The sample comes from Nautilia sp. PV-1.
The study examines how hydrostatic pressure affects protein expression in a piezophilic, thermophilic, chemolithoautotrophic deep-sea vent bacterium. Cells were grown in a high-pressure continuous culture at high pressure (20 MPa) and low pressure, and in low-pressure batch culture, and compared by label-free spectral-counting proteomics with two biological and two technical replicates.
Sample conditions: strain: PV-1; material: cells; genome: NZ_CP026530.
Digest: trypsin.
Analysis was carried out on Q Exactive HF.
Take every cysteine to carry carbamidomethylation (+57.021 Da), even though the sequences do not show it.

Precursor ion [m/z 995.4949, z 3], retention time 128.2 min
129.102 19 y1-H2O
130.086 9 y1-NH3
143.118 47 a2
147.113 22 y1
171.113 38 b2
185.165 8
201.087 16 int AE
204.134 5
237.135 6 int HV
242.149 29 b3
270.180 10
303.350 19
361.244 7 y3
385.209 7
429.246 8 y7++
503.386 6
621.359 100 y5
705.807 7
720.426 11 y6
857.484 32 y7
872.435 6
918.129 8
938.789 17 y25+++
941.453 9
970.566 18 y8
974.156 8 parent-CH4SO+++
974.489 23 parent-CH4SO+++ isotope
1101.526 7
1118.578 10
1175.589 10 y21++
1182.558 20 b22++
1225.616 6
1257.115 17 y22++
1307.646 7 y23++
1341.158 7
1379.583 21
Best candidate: GIAETYDADKIM[Oxidation]VGSSCSLLHVPYTLK
P(correct): 90%
Theoretical neutral mass: 2983.4671 Da; Precursor error: -1.4 ppm; Explained intensity: 77%; Cleavages seen: 11 of 26; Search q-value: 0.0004; Observed mass: 2983.463 Da